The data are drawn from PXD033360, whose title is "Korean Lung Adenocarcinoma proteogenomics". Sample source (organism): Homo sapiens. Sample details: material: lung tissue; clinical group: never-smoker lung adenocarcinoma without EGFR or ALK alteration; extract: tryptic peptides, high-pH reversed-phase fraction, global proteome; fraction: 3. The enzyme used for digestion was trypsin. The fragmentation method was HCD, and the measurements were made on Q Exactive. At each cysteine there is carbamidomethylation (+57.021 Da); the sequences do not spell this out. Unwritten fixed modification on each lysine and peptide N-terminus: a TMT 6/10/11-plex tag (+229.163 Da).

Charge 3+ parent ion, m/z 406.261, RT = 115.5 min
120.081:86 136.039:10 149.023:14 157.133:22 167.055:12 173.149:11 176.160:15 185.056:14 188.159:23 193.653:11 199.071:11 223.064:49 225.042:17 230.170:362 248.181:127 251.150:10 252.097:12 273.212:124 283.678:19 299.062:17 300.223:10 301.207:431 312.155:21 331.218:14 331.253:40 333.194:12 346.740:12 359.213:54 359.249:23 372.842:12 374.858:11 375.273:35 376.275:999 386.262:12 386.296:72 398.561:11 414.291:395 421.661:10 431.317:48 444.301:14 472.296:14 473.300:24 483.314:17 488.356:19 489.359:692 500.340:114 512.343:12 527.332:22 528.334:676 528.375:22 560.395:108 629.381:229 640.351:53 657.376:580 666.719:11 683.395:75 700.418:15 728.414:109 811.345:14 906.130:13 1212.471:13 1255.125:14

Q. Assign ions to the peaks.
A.
intact tag	230.170
a1	273.212
b1	301.207
y1-NH3	359.249
y1	376.275
a2	386.296
b2	414.291
y2	489.359
a3	500.340
b3	528.334
y3	560.395
a4	629.381
b4-NH3	640.351
b4	657.376
a5	700.418
b5	728.414

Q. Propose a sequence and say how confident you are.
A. ALNEALK
Match confidence: 0.98
Close rivals: none

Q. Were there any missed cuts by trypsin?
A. It has none.